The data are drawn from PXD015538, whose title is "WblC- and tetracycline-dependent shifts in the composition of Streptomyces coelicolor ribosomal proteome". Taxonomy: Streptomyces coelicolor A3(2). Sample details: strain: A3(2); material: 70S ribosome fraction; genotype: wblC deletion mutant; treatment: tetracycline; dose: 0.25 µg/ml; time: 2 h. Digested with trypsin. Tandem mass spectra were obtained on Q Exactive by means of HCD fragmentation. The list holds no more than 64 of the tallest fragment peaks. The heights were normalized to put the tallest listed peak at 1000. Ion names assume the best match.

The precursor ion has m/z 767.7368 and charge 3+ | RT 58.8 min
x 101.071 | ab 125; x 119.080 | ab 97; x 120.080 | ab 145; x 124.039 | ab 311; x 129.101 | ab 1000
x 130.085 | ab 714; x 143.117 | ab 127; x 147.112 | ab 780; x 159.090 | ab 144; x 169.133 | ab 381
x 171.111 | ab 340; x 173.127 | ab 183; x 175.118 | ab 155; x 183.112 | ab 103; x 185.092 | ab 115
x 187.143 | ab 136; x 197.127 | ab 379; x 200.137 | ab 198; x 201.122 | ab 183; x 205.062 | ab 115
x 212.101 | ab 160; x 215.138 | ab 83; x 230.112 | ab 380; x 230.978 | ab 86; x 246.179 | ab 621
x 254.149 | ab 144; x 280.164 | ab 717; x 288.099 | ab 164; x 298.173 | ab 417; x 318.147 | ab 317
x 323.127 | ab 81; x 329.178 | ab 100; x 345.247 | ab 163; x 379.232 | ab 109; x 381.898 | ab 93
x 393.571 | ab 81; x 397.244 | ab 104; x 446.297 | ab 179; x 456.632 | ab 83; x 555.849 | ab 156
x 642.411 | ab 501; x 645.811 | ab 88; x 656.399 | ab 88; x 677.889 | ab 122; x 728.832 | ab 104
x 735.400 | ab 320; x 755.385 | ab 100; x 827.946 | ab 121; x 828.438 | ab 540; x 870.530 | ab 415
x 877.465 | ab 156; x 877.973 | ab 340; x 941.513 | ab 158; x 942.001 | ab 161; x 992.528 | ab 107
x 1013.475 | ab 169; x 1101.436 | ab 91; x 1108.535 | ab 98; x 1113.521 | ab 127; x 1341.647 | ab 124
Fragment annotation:
  147.112 y1
  246.179 y2
  345.247 y3
  173.127 y3++
  446.297 y4
  642.411 y6
  555.849 y10++
  677.889 y12++
  735.400 y13++
  828.438 y14++
  877.973 y15++
  942.001 y16++
  992.528 y17++
  171.111 b2
  318.147 b3
  129.101 y1-H2O
  130.085 y1-NH3
  215.138 y4-NH3++
  254.149 b3-CH4SO
  143.117 a2
  169.133 int VP-CO
  183.112 int VT-H2O
  197.127 int VP
  201.122 int VT
  205.062 int GM[+15.9949]
  212.101 int TQ-H2O
  230.112 int TQ
  280.164 int PVT-H2O
  298.173 int PVT
  329.178 int TQV
  397.244 int VPVT
  101.071 Imm-Q
  159.090 Imm-W
Sequences that fit: {"LGM[+15.9949]TQVWDEN[+0.9840]NRVVPVTVVK": "75%", "LGM[+15.9949]TQVWDENN[+0.9840]RVVPVTVVK": "10%"}
Protein's organism: Streptomyces coelicolor